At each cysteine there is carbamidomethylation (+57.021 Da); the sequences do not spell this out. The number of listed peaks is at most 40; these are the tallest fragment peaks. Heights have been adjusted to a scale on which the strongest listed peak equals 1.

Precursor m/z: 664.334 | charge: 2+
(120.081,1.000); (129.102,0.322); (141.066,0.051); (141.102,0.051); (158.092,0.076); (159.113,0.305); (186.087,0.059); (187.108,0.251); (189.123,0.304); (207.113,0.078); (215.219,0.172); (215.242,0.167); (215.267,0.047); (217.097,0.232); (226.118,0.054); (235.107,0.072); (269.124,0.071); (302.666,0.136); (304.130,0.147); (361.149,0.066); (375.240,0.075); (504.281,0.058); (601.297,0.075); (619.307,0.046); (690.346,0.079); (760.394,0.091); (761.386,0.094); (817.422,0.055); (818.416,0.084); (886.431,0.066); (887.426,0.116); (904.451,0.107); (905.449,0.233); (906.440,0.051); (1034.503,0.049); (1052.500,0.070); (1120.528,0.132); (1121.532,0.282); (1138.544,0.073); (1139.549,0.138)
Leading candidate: KFVEN(deam)AAGSFSVA 98%
Calculated mass: 1326.6456 Da
Intensity explained: 65%
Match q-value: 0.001
Protein's organism: Brachypodium distachyon
Residues the ladder does not order: K1-V3, V12-A13
Identified fragments:
* 189.12 = y2
* 375.24 = b3
* 504.28 = b4
* 619.31 = b5
* 690.35 = b6
* 761.39 = b7
* 818.42 = b8
* 905.45 = b9
* 1052.50 = b10
* 1139.55 = b11
* 601.30 = b5-18
* 887.43 = b9-18
* 1034.50 = b10-18
* 1121.53 = b11-18
* 159.11 = internal SV-28
* 187.11 = internal SV
* 207.11 = internal SF-28
* 217.10 = internal SF-18
* 235.11 = internal SF
* 120.08 = imm. F

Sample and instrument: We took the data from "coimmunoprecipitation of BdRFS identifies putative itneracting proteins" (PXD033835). The sample analysed here came from Brachypodium distachyon. Sample details: material: leaf; health: healthy; extract: co-immunoprecipitation eluate, in-gel trypsin digest. Digestion was done with trypsin. Fragment spectra were generated by HCD and measured on Q Exactive HF.